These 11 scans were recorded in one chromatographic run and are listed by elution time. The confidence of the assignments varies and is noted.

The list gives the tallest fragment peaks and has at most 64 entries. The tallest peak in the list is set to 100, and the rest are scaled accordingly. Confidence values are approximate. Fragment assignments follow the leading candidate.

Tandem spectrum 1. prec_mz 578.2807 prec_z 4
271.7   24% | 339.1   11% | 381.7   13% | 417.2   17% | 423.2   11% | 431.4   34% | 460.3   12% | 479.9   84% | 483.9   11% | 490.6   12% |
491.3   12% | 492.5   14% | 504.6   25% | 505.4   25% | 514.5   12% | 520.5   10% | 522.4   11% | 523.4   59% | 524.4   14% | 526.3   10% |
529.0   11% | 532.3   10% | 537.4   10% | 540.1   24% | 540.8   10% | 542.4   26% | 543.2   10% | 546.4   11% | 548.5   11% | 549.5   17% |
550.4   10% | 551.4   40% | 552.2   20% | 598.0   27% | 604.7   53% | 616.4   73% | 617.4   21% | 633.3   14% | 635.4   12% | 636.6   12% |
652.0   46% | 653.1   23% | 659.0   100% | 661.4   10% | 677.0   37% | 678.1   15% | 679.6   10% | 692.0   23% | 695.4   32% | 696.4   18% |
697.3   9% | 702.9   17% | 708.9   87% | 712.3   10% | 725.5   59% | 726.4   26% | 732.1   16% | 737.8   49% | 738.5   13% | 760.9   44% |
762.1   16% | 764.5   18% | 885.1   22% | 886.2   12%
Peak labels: y(5) 542.4 | y(9) 2+ 479.9 | y(10) 2+ 523.4 | y(12) 2+ 616.4 | y(13) 2+ 652.0 | y(15) 2+ 760.9 | y(20) 3+ 708.9 | y(21) 3+ 737.8 | b(5) 540.1 | b(6) 2+ 339.1 | b(11) 2+ 598.0 | b(12) 2+ 633.3 | b(8) 2+ or y(8) 2+ 431.4 | b(13) 2+ or b(6) 677.0 | y(14) 2+ or b(14) 2+ 725.5 | y(5) 13C 543.2
Interpretation: VSSEHHIAFADASPFGN(+0.98)GRPGR
ID confidence: confident
Mods: deamidation on N17
Chemical formula: C100H148N32O32
Intensity explained: 44%
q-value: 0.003

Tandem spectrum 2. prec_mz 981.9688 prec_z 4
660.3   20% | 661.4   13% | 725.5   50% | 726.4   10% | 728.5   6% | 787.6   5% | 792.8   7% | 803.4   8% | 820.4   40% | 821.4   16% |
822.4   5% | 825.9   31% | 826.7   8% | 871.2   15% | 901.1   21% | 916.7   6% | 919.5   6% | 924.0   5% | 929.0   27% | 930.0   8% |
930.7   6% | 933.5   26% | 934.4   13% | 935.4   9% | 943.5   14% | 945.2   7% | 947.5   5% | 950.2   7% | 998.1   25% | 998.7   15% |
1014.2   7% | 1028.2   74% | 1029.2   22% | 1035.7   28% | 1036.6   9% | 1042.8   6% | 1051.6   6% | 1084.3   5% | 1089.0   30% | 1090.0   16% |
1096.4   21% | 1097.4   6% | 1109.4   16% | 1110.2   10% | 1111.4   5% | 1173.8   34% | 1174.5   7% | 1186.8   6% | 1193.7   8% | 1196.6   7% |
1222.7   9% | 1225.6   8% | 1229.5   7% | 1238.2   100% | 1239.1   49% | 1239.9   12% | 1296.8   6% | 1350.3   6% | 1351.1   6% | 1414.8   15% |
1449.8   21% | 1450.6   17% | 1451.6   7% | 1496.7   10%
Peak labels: y(6) 660.3 | y(7) 820.4 | y(8) 933.5 | y(9) 1096.4 | y(13) 1449.8 | y(13) 2+ 725.5 | y(24) 2+ 1350.3 | b(10) 1225.6 | b(16) 2+ 929.0 | b(18) 2+ 1028.2 | b(19) 2+ 1109.4 | b(20) 2+ 1173.8 | b(21) 2+ 1238.2 | b(21) 3+ 825.9 | b(24) 3+ 901.1 | b(25) 2+ 1414.8 | b(25) 3+ 943.5 | b(26) 2+ 1496.7 | b(26) 3+ 998.1 | b(27) 3+ 1035.7 | b(28) 3+ 1089.0 | y(7)-NH3 803.4 | y(7) 13C 821.4 | y(8) 13C 934.4 | y(9) 13C 1097.4 | y(13) 13C 1450.6
Interpretation: IRPDDFNRNPTQGSEEVVYQEPGAQYIC(+57.02)PDTSLK with an M+1 precursor
ID confidence: probable
Mods: carbamidomethylation on C28
Chemical formula: C169H259N47O59S
Intensity explained: 66%
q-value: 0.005
Protein's organism: Trypanosoma cruzi

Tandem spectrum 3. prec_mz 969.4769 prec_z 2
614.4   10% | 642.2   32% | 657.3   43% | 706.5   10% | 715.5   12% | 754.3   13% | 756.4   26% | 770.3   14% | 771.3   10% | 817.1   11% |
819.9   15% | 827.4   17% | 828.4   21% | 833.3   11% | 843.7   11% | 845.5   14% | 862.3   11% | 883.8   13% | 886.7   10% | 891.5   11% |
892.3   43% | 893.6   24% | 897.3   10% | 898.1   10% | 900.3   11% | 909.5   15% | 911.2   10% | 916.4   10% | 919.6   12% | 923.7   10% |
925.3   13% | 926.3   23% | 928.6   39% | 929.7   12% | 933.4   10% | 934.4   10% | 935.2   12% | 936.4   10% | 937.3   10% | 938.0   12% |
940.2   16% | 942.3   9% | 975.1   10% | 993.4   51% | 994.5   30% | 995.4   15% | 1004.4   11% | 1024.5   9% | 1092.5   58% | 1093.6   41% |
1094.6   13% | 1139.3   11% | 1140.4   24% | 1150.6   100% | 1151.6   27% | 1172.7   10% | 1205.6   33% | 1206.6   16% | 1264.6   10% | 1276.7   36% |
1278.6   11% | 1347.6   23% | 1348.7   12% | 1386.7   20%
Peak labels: y(8) 892.3 | y(9) 993.4 | y(10) 1092.5 | y(11) 1205.6 | y(12) 1276.7 | y(13) 1347.6 | b(8) 845.5 | b(8)-H2O 827.4 | b(8)-NH3 828.4 | y(9) 13C 994.5 | y(10) 13C 1093.6 | y(11) 13C 1206.6 | y(13) 13C 1348.7
Interpretation: TNC(+57.02)TIAAIVTDAC(+57.02)QSIAK with an M+1 precursor
ID confidence: probable
Mods: carbamidomethylation on C3 and carbamidomethylation on C13
Chemical formula: C79H137N23O29S2
Intensity explained: 32%
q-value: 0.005
Protein's organism: Trypanosoma cruzi

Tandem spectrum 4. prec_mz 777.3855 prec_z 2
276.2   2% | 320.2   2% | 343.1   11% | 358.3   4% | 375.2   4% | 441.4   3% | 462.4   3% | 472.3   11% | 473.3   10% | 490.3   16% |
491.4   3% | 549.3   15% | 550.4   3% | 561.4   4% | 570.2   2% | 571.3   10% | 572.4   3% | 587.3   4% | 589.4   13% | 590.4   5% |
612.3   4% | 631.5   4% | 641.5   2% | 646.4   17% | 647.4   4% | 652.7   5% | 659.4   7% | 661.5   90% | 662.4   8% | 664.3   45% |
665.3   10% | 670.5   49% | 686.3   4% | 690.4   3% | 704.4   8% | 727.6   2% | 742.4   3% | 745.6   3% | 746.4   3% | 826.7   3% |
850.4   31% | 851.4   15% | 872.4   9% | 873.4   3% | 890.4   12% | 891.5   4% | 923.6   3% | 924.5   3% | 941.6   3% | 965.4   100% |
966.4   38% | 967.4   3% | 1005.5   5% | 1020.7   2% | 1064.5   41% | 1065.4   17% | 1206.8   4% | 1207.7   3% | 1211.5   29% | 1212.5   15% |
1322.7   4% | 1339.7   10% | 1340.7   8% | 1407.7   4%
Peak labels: y(5) 549.3 | y(6) 664.3 | y(7) 850.4 | y(8) 965.4 | y(9) 1064.5 | y(10) 1211.5 | y(11) 1339.7 | y(11) 2+ 670.5 | b(3) 343.1 | b(4) 490.3 | b(5) 589.4 | b(6) 704.4 | b(7) 890.4 | b(8) 1005.5 | b(12) 1407.7 | y(2)-H2O 276.2 | y(6)-H2O 646.4 | y(11)-NH3 1322.7 | y(11)-H2O 2+ 661.5 | b(4)-H2O 472.3 | b(5)-H2O 571.3 | b(7)-H2O 872.4 | a(5) 561.4 | b(4) 13C 491.4 | y(5) 13C 550.4 | b(5) 13C 590.4 | y(6) 13C 665.3 | y(7) 13C 851.4 | b(7) 13C 891.5 | y(8) 13C 966.4 | y(9) 13C 1065.4 | y(10) 13C 1212.5 | y(11) 13C 1340.7
Interpretation: TIQFVDWS(+27.99)PTGFK
ID confidence: probable
Mods: formylation on S8
Chemical formula: C74H104N16O21
Intensity explained: 85%
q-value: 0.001

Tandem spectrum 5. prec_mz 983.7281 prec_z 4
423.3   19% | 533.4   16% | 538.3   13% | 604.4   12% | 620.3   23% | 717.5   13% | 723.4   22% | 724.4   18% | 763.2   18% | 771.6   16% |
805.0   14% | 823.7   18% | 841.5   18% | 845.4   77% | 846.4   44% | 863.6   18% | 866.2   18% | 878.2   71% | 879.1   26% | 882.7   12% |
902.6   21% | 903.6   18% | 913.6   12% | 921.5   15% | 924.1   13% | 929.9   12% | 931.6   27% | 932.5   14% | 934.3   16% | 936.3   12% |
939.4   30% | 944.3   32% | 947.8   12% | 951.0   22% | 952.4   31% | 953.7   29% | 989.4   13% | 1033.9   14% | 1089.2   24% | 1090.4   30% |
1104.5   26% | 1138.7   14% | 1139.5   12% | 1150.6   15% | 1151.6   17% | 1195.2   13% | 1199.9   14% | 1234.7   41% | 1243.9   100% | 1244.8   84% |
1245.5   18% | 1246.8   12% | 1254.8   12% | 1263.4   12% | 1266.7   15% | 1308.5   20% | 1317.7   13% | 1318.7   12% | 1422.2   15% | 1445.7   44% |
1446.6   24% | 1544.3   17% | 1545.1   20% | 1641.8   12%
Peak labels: y(6) 620.3 | y(9) 845.4 | y(9) 2+ 423.3 | y(11) 989.4 | y(17) 2+ 841.5 | y(22) 2+ 1089.2 | y(23) 2+ 1138.7 | y(24) 2+ 1195.2 | y(25) 2+ 1243.9 | y(28) 2+ 1422.2 | b(6) 604.4 | b(7) 717.5 | b(12) 1317.7 | b(13) 1445.7 | b(13) 2+ 723.4 | b(16) 2+ 878.2 | b(20) 2+ 1090.4 | y(25)-H2O 2+ 1234.7 | b(12) 13C 1318.7 | b(13) 13C 1446.6
Interpretation: HAPQVALENEDLQPLVDLPVAGDC(+57.02)LSC(+57.02)GSPGASLGESK with an M+1 precursor
ID confidence: probable
Mods: carbamidomethylation on C24 and carbamidomethylation on C27
Chemical formula: C166H268N46O60S2
Intensity explained: 41%
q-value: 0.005
Protein's organism: Trypanosoma cruzi

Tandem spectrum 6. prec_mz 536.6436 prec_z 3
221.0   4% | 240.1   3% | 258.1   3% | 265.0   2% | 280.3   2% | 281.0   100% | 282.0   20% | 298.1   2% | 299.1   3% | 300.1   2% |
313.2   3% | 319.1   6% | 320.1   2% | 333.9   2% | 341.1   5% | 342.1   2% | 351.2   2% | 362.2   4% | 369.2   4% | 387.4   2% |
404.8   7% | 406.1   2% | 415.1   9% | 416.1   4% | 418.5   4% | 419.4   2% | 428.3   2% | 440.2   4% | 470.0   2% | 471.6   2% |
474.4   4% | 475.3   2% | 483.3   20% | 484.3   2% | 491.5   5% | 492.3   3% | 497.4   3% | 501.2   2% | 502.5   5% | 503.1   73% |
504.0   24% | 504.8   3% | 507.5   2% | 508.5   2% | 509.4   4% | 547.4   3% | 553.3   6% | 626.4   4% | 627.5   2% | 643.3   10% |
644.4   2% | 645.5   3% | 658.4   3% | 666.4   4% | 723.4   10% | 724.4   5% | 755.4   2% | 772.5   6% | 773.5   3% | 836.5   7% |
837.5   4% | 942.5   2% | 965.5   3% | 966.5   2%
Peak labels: y(3) 319.1 | y(6) 643.3 | y(7) 772.5 | y(9) 942.5 | b(3) 440.2 | b(4) 553.3 | b(5) 666.4 | b(6) 723.4 | b(7) 836.5 | b(8) 965.5 | b(8) 2+ 483.3 | b(9) 2+ 547.4 | y(6) 13C 644.4 | b(6) 13C 724.4 | y(7) 13C 773.5 | b(7) 13C 837.5 | b(8) 13C 966.5
Interpretation: (+26.02)-LYHLLGLEQPVTAK
ID confidence: probable
Mods: an acetaldehyde adduct on the N-terminus
Intensity explained: 22%
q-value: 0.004
Protein's organism: Trypanosoma cruzi

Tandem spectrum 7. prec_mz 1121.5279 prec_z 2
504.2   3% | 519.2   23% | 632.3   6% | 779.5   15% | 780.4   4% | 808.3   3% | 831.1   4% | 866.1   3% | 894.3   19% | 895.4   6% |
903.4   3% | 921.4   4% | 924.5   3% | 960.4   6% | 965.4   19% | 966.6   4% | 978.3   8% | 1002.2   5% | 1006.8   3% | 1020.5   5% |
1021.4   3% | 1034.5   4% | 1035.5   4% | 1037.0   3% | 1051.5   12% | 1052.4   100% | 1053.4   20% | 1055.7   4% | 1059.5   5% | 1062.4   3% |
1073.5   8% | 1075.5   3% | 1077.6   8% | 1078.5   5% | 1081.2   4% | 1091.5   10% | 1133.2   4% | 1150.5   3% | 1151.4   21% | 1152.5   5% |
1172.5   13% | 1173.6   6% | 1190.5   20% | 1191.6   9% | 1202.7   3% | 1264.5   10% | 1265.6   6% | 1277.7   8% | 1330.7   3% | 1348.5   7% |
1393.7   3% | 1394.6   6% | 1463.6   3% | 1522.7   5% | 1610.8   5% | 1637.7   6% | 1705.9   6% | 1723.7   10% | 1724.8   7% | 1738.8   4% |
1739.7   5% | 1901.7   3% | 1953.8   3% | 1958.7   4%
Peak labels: y(4) 519.2 | y(5) 632.3 | y(6) 779.5 | y(7) 894.3 | y(8) 965.4 | y(9) 1052.4 | y(10) 1151.4 | y(11) 1264.5 | y(12) 1393.7 | y(13) 1522.7 | y(14) 1637.7 | y(15) 1738.8 | y(16) 1901.7 | y(17) 1958.7 | b(5) 504.2 | b(9) 978.3 | b(10) 1091.5 | b(11) 1190.5 | b(12) 1277.7 | b(13) 1348.5 | b(14) 1463.6 | b(15) 1610.8 | b(16) 1723.7 | b(18) 1953.8 | y(9)-H2O 1034.5 | b(9)-H2O 960.4 | b(10)-H2O 1073.5 | b(11)-H2O 1172.5 | b(13)-H2O 1330.7 | b(16)-H2O 1705.9 | y(6) 13C 780.4 | y(7) 13C 895.4 | y(9) 13C 1053.4 | y(10) 13C 1152.5 | b(11) 13C 1191.6 | y(11) 13C 1265.6 | b(16) 13C 1724.8 | y(15) 13C 1739.7
Interpretation: GILGYTDEELVSADFIN(+0.98)DNR
ID confidence: possible
Alternatives: GILGYTDEELVSADFINDN(+0.98)R - possible
Localization is not certain.

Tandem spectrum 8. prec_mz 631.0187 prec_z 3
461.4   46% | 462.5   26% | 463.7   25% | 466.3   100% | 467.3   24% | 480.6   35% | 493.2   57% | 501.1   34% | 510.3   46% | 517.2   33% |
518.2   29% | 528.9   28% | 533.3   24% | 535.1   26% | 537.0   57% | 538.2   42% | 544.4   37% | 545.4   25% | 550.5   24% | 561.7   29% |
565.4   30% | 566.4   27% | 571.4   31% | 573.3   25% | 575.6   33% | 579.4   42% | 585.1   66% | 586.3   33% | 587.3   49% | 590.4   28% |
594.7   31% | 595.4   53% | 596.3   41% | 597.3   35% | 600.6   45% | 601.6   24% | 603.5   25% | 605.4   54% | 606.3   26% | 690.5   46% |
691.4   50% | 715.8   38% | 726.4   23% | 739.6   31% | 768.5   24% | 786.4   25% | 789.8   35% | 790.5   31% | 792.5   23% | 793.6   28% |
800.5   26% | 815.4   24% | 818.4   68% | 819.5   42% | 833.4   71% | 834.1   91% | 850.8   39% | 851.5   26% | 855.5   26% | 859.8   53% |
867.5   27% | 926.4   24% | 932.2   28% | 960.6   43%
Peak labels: y(4) 461.4 | y(6) 690.5 | y(8) 818.4 | y(9) 2+ 466.3 | y(11) 2+ 579.4 | y(16) 2+ 859.8 | b(9) 2+ 480.6 | b(10) 2+ 537.0 | b(11) 2+ 565.4 | b(14) 2+ 715.8 | y(8)-H2O 800.5 | y(8) 13C 819.5
Interpretation: TANTLMTLLIGATQSQVK with an M+1 precursor
ID confidence: likely

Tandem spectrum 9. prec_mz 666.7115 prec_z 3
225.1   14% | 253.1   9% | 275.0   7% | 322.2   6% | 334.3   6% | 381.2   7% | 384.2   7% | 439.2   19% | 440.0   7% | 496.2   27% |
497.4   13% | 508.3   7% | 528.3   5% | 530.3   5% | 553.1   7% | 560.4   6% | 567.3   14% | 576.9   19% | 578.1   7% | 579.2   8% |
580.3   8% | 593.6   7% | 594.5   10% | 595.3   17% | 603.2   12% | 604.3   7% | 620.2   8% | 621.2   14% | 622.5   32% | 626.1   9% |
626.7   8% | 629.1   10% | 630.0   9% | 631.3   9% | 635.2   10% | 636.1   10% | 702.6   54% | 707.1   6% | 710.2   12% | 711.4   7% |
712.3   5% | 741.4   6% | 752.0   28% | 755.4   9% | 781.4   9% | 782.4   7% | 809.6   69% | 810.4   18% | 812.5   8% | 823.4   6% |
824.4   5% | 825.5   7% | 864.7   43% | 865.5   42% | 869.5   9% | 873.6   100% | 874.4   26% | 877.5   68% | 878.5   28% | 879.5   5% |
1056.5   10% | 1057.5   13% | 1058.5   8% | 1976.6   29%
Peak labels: y(4) 530.3 | y(5) 2+ 334.3 | y(7) 877.5 | y(7) 2+ 439.2 | y(10) 2+ 593.6 | y(11) 2+ 622.5 | y(12) 2+ 702.6 | y(13) 2+ 752.0 | y(14) 2+ 809.6 | y(15) 2+ 873.6 | b(2) 253.1 | b(3) 381.2 | b(4) 496.2 | b(5) 595.3 | b(6) 755.4 | b(7) 812.5 | y(3)-NH3 384.2 | a(2) 225.1 | a(5) 567.3 | y(7) 13C 878.5
Interpretation: (+26.02)-LLQDVC(+57.02)GPLVPLHELIR
ID confidence: likely

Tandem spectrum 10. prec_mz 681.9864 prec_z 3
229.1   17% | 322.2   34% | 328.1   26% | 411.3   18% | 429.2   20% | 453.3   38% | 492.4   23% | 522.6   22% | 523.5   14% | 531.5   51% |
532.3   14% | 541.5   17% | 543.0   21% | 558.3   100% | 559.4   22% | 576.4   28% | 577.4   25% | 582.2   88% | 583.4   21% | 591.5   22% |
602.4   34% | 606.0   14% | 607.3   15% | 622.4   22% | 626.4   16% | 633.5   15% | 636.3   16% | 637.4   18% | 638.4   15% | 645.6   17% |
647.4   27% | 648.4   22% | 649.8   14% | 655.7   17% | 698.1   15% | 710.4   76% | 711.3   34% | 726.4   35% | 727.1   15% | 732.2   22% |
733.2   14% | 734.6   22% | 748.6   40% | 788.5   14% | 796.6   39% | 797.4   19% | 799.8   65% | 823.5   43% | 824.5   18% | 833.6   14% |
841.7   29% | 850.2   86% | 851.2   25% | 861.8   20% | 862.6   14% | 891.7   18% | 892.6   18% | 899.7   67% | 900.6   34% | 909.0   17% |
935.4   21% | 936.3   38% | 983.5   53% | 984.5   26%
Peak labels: y(2) 322.2 | y(3) 453.3 | y(4) 582.2 | y(5) 710.4 | y(6) 823.5 | y(7) 983.5 | y(7) 2+ 492.4 | y(8) 2+ 543.0 | b(2) 229.1 | b(3) 328.1 | b(4) 429.2 | b(5) 576.4 | b(10) 2+ 531.5 | b(13) 2+ 732.2 | b(14) 2+ 796.6 | b(15) 2+ 861.8 | b(4)-H2O 411.3 | b(11)-H2O 2+ 602.4 | a(6) 647.4 | y(4) 13C 583.4 | y(5) 13C 711.3 | y(6) 13C 824.5 | y(7) 13C 984.5
Interpretation: (+26.02)-MAVTFVGNNTC(+57.02)IQEMFR
ID confidence: probable
Mods: an acetaldehyde adduct on the N-terminus and carbamidomethylation on C11
Intensity explained: 42%
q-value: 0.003

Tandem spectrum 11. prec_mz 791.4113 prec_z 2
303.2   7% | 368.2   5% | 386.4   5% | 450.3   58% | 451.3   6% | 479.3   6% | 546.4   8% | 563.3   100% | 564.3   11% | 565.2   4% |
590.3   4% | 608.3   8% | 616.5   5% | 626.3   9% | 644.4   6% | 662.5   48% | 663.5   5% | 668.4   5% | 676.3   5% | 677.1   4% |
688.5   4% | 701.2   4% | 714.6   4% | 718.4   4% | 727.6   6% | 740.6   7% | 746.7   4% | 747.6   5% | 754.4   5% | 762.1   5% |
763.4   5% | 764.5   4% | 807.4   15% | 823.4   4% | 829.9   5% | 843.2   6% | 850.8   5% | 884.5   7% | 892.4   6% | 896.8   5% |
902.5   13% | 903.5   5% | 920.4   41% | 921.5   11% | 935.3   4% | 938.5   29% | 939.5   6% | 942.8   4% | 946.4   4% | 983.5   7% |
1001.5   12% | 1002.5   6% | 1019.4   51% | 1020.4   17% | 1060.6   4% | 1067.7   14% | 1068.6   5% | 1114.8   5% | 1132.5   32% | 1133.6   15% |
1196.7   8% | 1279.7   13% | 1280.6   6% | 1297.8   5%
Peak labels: y(2) 303.2 | y(3) 450.3 | y(4) 563.3 | y(5) 662.5 | y(7) 938.5 | y(8) 1067.7 | y(9) 1196.7 | y(10) 1297.8 | b(3) 386.4 | b(6) 807.4 | b(7) 920.4 | b(8) 1019.4 | b(9) 1132.5 | b(10) 1279.7 | b(3)-H2O 368.2 | b(5)-H2O 626.3 | b(7)-H2O 902.5 | b(8)-H2O 1001.5 | a(7) 892.4 | y(3) 13C 451.3 | y(4) 13C 564.3 | y(5) 13C 663.5 | b(7)-H2O 13C 903.5 | b(7) 13C 921.5 | y(7) 13C 939.5 | b(8)-H2O 13C 1002.5 | b(8) 13C 1020.4 | y(8) 13C 1068.6 | b(9) 13C 1133.6
Interpretation: (+42.01)-ELTEEYLVLFQR
ID confidence: probable
Mods: acetylation on the N-terminus
Chemical formula: C73H112N16O23
Intensity explained: 76%
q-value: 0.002
Protein's organism: Trypanosoma cruzi

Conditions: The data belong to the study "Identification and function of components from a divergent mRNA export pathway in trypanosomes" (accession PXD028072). Origin (species): Trypanosoma cruzi Dm28c. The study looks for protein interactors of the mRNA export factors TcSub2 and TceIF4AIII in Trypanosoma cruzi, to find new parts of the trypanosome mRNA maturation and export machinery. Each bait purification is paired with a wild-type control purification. Recorded for this sample: strain: Dm28c; genotype: wild type. Digestion was done with trypsin. The experiment used LTQ Orbitrap XL ETD as its mass spectrometer. The fragment scans are low resolution (about ±0.5 m/z).